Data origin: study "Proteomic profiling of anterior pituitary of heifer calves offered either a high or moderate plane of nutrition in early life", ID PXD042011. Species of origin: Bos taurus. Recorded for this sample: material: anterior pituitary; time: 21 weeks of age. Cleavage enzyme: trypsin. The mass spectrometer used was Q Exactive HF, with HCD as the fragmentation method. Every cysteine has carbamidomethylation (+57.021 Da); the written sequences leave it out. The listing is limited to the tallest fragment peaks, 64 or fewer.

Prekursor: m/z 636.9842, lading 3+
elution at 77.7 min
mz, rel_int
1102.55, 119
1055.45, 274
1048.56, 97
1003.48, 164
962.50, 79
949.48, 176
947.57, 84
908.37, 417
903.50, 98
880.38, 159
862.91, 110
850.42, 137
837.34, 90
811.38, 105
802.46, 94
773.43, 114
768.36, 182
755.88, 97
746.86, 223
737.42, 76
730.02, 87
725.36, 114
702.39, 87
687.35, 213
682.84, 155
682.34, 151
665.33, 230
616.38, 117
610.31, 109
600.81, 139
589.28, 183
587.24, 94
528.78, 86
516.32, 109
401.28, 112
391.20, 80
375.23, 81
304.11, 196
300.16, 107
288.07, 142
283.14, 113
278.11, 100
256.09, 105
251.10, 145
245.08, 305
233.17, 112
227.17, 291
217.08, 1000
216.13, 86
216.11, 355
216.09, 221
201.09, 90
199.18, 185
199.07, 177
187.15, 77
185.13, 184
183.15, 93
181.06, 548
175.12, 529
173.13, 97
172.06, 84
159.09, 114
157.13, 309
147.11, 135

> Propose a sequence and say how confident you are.
LADYESKVDDAWDLLR
Confidence: firm, 99%

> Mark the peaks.
a2: 157.13
imm(W): 159.09
y1: 175.12
b2: 185.13
b3: 300.16
y3: 401.28
y4: 516.32
y5: 702.39
y6: 773.43
b14^2: 811.38
y14^2: 862.91
y8: 1003.48
y9: 1102.55
Another precursor seems to contribute: LLVVYPWTQR, 2+, precursor 637.87. Ions: b2 227.17, y5 687.35, y6 850.42, y7 949.48, y8 1048.56